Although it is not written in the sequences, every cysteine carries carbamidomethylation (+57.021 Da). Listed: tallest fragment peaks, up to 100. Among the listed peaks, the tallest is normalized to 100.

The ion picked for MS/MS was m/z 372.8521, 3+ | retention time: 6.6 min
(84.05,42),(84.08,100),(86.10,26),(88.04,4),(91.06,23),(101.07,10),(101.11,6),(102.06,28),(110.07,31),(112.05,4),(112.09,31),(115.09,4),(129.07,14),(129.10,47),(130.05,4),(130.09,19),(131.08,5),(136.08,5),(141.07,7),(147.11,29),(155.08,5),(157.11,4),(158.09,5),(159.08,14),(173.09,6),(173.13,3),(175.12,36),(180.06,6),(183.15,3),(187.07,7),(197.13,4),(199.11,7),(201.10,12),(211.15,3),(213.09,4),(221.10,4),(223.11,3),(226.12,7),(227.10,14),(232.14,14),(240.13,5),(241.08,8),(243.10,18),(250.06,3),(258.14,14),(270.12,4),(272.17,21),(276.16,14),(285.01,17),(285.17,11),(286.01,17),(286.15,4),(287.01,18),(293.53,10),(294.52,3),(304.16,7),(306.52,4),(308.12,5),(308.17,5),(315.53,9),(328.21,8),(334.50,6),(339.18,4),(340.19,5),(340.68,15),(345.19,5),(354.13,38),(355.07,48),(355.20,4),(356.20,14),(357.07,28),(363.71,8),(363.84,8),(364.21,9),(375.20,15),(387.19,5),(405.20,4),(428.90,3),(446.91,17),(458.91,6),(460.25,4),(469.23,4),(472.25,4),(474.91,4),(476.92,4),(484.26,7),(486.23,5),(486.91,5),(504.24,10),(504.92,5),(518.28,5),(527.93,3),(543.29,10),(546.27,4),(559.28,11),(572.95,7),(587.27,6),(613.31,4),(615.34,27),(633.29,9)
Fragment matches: 84.05 -> Imm-E-18, 101.07 -> Imm-Q, 102.06 -> Imm-E, 112.09 -> Imm-R-17, 157.11 -> y(1)-18, 158.09 -> y(1)-17, 175.12 -> y(1), 285.17 -> b(2), 286.15 -> y(2)-18, 304.16 -> y(2), 328.21 -> a(3), 339.18 -> b(3)-17, 356.20 -> b(3), 375.20 -> y(3), 484.26 -> b(4), 486.23 -> y(4)-18, 504.24 -> y(4), 613.31 -> b(5), 633.29 -> y(5)
Possible sequences:
- RQAQEEAER, fairly high
Molecular formula: C43H73N17O18 | Calculated monoisotopic mass: 1115.5319 Da | Bonds covered: 7 of 8 | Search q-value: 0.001

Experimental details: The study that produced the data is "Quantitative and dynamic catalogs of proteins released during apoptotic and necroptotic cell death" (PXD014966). The sample analysed here came from Homo sapiens. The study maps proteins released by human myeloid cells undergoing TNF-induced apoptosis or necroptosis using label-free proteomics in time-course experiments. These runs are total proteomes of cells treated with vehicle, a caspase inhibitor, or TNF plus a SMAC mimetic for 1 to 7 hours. Sample details: treatment: vehicle (DMSO); time: 7 h; method: label-free. enzyme=trypsin. Tandem mass spectra were obtained by HCD.